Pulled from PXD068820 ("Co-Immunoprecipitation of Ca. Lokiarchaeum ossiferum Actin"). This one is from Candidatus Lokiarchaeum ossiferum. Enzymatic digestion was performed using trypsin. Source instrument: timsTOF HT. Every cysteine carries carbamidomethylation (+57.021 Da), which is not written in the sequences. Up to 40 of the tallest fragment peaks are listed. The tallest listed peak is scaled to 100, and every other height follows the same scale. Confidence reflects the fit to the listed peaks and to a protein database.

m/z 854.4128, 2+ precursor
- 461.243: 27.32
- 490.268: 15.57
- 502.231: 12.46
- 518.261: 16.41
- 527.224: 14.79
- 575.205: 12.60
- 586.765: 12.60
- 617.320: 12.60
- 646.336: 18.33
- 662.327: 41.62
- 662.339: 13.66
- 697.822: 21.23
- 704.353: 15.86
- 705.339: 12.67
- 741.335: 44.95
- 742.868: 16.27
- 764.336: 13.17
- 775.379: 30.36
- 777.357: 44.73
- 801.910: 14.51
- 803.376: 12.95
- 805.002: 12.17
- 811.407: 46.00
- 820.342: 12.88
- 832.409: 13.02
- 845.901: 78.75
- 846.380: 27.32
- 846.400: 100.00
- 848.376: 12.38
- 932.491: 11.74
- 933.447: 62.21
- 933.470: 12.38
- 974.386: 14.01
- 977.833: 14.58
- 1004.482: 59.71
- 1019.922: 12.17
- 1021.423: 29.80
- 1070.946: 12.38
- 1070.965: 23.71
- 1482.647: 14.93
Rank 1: IISM(ox)GWAGVDPSVM(ox)GR
Match probability: 0.99
PTMs: oxidation on M4 and oxidation on M14
Precursor error: -0.6 ppm
Matched intensity: 57%
Bonds covered: 9 of 15
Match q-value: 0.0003
Protein: 3-ketoacyl-CoA thiolase (NEF87_001314, A0ABY6HRC0)
Protein's organism: Candidatus Lokiarchaeum
Peak identities:
m/z 461.243: b4
m/z 490.268: a5
m/z 518.261: b5
m/z 662.327: y6
m/z 697.822: y13++
m/z 704.353: b6
m/z 741.335: y14++
m/z 775.379: b7
m/z 777.357: y7
m/z 832.409: b8
m/z 845.901: p-NH3++
m/z 846.400: p-NH3++ 13C
m/z 933.447: y9
m/z 1004.482: y10